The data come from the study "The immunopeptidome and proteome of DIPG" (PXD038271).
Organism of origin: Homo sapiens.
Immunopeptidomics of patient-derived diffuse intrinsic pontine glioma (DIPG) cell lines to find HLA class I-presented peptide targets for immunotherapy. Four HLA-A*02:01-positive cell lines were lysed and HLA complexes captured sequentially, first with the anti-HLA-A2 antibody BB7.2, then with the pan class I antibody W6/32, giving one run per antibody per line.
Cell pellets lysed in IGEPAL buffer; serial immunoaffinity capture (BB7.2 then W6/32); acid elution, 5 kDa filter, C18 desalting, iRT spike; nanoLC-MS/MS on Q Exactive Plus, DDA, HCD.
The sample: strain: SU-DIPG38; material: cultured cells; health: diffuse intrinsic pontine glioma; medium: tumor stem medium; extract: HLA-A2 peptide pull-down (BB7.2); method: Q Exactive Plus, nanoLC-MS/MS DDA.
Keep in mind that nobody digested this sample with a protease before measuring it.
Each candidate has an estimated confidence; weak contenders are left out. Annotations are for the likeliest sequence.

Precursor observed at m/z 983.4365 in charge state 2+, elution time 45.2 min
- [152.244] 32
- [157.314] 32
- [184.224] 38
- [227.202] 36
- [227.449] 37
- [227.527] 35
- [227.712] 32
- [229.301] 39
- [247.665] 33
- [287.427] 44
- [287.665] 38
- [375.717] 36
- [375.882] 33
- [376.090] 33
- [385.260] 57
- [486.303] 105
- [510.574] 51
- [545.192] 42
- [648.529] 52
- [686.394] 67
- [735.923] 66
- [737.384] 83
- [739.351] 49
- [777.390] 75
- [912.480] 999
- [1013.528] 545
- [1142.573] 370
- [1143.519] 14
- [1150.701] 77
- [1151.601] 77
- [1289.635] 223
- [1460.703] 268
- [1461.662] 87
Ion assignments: {"y3 +PIR": 385.260, "y4 +T": 486.303, "y8": 912.480, "y9 +T": 1013.528, "y10 +E": 1142.573, "y11 +F": 1289.635, "y13 +GN": 1460.703, "b6-H2O": 545.192}
Best match: SSDSEGNFETPEAETPIR
Estimated confidence: 0.90
Formula: C81H124N22O35 | Intensity explained: 69% | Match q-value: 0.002 | Protein: Transforming acidic coiled-coil-containing protein 1 (TACC1, O75410) | Residues whose order the peaks leave open: S1-E5, G6-N7, P11-E14, P16-R18